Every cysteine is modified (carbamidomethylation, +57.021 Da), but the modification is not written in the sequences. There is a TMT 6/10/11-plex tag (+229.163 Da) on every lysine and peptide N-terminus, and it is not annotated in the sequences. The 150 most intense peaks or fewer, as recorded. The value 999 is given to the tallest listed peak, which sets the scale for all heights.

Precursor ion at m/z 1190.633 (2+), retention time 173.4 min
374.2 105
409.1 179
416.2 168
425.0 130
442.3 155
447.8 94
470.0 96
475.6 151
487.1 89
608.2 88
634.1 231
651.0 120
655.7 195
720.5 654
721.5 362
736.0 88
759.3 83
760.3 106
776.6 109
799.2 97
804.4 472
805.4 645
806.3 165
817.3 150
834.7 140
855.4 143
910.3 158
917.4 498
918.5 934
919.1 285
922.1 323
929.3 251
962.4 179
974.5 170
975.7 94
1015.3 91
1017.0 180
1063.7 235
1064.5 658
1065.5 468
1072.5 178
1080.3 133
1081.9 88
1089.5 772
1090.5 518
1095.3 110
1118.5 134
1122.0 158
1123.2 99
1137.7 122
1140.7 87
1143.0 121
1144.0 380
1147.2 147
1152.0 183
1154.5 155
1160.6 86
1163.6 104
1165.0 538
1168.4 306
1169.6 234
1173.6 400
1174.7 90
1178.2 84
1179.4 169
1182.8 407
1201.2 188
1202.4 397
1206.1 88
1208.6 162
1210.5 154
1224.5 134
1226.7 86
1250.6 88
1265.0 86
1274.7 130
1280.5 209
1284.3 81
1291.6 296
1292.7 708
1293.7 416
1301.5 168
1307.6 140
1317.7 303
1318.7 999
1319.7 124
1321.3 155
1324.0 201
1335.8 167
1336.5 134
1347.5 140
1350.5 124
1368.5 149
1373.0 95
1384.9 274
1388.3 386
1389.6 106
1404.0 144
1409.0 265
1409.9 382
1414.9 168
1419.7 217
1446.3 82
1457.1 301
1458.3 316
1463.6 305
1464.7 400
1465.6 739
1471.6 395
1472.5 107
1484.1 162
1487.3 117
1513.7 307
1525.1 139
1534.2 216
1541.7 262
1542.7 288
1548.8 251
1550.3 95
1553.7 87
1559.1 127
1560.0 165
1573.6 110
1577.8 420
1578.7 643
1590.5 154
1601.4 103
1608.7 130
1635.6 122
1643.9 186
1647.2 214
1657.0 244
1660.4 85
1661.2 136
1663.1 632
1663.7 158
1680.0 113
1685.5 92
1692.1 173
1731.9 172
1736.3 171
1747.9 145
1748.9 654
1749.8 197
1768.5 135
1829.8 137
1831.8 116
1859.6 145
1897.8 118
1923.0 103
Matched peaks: 487.1 = b(3)-H2O, 634.1 = b(4), 720.5 = y(4), 721.5 = y(4) isotope, 804.4 = b(6), 917.4 = b(7), 962.4 = y(6), 974.5 = b(8), 975.7 = b(8) isotope, 1063.7 = y(7), 1089.5 = b(9), 1090.5 = b(9) isotope, 1202.4 = b(10), 1291.6 = y(9), 1317.7 = b(11), 1463.6 = y(11), 1747.9 = b(15)
Best candidate: STSEGLLGDLDTEISWAK - high, 90%
Mods: only the fixed ones
Molecular formula: C99[13C]8H172N22[15N]2O36
Calculated monoisotopic mass: 2379.2575 Da
Matched intensity: 17%
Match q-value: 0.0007
From protein: Utrophin (UTRN, P46939)
Species: Homo sapiens
Neutral mass: 2379.251 Da
Order not fixed by the main ion series: S1-E4, G5-L6, E13-I14, W16-K18

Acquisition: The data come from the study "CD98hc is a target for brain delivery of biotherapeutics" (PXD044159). Derived from Homo sapiens. Proteolysis was carried out with trypsin. Fragmentation by CID; spectra measured on Orbitrap Fusion. Expect fragment mass errors of up to 0.5 m/z.